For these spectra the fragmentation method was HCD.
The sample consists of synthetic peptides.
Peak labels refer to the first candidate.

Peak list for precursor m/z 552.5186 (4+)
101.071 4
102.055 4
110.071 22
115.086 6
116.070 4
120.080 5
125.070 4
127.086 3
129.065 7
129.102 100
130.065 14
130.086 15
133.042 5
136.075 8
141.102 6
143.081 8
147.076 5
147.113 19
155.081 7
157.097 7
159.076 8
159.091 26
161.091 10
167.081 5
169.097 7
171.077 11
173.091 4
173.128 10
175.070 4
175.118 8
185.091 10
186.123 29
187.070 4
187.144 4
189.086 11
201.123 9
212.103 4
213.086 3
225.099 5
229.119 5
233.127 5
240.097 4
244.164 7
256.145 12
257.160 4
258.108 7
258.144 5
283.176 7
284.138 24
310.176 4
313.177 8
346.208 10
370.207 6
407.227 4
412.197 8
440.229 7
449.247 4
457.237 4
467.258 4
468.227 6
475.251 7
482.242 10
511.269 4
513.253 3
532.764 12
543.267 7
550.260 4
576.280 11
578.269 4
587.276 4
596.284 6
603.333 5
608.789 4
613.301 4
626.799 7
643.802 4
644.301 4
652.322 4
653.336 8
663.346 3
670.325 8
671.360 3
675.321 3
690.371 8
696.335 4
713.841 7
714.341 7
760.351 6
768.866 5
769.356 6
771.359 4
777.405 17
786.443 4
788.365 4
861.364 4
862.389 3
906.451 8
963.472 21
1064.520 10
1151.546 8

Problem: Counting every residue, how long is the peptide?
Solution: 21 residues in total.

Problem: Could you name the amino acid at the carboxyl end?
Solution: Lysine, i.e. K.

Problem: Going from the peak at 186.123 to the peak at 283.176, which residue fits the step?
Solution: Observed difference: 97.053. Matching residue: proline (P). Residue mass: 97.053.

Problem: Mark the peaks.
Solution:
mz,ion
147.113,y1 +K
346.208,y3 +AQ
475.251,y4 +E
690.371,y6 +SK
777.405,y7 +S
906.451,y8 +E
963.472,y9 +G
482.242,y9(2+)
1064.520,y10 +T
532.764,y10(2+)
1151.546,y11 +S
576.280,y11(2+)
626.799,y12(2+) +T
670.325,y13(2+) +S
713.841,y14(2+) +S
613.301,y17(3+) +PWQ
186.123,b2 +GK
283.176,b3 +P
370.207,b4 +S
467.258,b5 +P
653.336,b6 +W
578.269,b17(3+)
129.102,y1-H2O
130.086,y1-NH3
257.160,y2-H2O
258.144,y2-NH3
457.237,y4-H2O
768.866,y15-H2O(2+)
769.356,y15-NH3(2+)
862.389,y16-NH3(2+)
169.097,b2-NH3
449.247,b5-H2O
412.197,PWQ internal
468.227,PSPW internal
596.284,PSPWQ internal
101.071,imm(Q)
102.055,imm(E)
159.091,imm(W)
714.341,y14(2+) iso1

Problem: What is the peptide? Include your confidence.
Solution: GKPSPWQSSTSTGESSKEAQK (0.99)

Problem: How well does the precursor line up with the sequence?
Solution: The calculated m/z comes out at 552.5198, for an error of -2.2 ppm.